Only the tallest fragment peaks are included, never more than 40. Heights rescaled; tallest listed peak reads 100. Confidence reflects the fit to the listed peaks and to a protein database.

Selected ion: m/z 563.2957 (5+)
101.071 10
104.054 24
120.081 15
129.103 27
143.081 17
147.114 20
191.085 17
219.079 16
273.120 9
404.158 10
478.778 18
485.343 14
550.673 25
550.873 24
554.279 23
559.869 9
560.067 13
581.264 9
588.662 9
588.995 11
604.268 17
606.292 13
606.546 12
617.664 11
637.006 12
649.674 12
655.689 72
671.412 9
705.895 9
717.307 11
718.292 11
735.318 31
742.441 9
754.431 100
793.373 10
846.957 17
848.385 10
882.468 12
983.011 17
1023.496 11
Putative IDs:
1) SMITGNMIGGSAGQPPKKDEAAGEPLKK | 90%
Modified residues: none | Mass error: +5.8 ppm | Intensity explained: 70% | Bond coverage: 13 of 27 | Precursor neutral mass: 2811.442 Da | Order taken from the database: S1-M2, I3-N6, G13-Q14, P16-A21, G23-E24, P25-K27
What each peak is:
101.071	immonium Q
104.054	immonium M
129.103	y1-H2O
143.081	internal-AA
147.114	y1
191.085	a2
219.079	b2
273.120	internal-TGN
404.158	internal-TGNM
485.343	y4
588.662	y17+++
588.995	y17+++ isotope
604.268	b6
617.664	y18+++
655.689	y20+++
671.412	y6
705.895	y13++
717.307	b7-H2O
718.292	b7-NH3
735.318	b7
742.441	y7
754.431	y14++
846.957	y16++
848.385	b8
983.011	y20++

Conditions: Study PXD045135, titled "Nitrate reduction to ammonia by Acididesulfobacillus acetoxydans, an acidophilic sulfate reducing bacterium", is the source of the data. Material from Acididesulfobacillus acetoxydans was analysed. Conditions of this sample: strain: DSM 29876; material: cells; medium: anoxic basal medium with glycerol and yeast extract; time: mid-exponential phase; treatment: nitrate as electron acceptor (20 mM nitrate). Proteins were digested with trypsin. Instrument used: Orbitrap Exploris 480. Fragmentation used: HCD.